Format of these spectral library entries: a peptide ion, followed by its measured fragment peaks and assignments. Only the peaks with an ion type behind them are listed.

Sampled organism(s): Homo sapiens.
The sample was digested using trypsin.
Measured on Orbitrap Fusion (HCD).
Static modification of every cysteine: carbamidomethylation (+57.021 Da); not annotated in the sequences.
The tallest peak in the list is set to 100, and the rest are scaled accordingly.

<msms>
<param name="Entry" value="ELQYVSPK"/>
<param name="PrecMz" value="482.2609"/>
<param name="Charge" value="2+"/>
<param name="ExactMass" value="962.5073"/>
<mz>129.103 331.199 244.164 136.075 353.184 215.139 593.333 147.113 704.365 225.124 243.135 721.389 352.193 430.268 130.086</mz>
<intensity>100 99 74 67 65 65 47 42 42 33 32 31 30 30 22</intensity>
<assignment>"y1-H2O" "y3" "y2" "immonium Y" "b3-H2O" "a2" "y5" "y1" "y6-NH3" "b2-H2O" "b2" "y6" "y6-H2O 2+" "y4" "y1-NH3"</assignment>
</msms>
How sure: 99%